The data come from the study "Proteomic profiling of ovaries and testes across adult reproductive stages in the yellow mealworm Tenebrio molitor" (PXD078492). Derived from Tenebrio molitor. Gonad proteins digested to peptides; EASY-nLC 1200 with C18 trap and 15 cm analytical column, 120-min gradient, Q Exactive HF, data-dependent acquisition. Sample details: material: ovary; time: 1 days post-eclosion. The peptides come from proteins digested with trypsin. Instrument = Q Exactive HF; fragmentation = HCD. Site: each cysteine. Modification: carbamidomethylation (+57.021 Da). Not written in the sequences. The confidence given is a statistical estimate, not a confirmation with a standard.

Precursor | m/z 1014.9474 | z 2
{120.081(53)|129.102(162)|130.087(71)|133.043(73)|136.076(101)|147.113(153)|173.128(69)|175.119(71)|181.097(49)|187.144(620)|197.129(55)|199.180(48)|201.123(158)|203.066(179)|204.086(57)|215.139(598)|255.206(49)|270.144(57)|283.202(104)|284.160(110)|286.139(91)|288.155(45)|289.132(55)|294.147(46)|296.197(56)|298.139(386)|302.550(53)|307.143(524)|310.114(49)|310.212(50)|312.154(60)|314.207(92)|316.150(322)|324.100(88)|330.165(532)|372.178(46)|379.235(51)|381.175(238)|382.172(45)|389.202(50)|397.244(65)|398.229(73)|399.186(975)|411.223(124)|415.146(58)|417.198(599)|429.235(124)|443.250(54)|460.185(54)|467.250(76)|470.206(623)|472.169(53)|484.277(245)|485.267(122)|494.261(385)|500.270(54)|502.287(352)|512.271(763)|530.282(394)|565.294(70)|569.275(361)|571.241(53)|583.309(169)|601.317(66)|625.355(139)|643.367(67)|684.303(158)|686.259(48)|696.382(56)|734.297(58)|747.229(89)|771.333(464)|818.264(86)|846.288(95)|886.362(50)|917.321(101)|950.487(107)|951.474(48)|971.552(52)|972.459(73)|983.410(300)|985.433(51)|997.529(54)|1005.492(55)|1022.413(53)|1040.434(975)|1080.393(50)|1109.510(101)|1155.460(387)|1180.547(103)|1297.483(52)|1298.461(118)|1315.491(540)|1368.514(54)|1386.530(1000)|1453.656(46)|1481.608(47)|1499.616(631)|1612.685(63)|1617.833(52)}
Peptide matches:
1. TLDSIIACDGPDSDVYCK	high, 99%
Chemical formula: C84H133N21O33S2
Error: -0.7 ppm
Explained intensity: 76%
Source protein: LIM zinc-binding domain-containing protein (GEV33_013771, A0A8J6L7Q2)
Precursor neutral mass: 2027.880 Da
Order taken from the database: T1-L2
Ion assignments: 1386.530 (y12) | 399.186 (b4-H2O) | 1040.434 (y9) | 512.271 (b5-H2O) | 1499.616 (y13) | 470.206 (y3) | 187.144 (a2) | 417.198 (b4) | 215.139 (b2) | 1315.491 (y11) | 330.165 (b3) | 307.143 (y2) | 771.333 (y6) | 530.282 (b5) | 1155.460 (y10) | 298.139 (int LDS-H2O) | 569.275 (y4) | 502.287 (a5) | 316.150 (int LDS) | 983.410 (y8) | 203.066 (int DS) | 129.102 (y1-H2O) | 201.123 (int SI) | 684.303 (y5) | 147.113 (y1) | 625.355 (b6-H2O) | 429.235 (int LDSI) | 1298.461 (y11-NH3) | 136.076 (imm(Y)) | 314.207 (int SII) | 324.100 (int YC) | 133.043 (imm(C(cam))) | 130.087 (y1-NH3) | 173.128 (int SI-CO) | 643.367 (b6) | 1612.685 (y14) | 312.154 (b3-H2O) | 415.146 (int PDSD) | 296.197 (int SII-H2O) | 289.132 (y2-H2O) | 197.129 (b2-H2O) | 1368.514 (y12-H2O) | 460.185 (int IACD) | 1297.483 (y11-H2O) | 886.362 (y7) | 389.202 (a4) | 1481.608 (y13-H2O)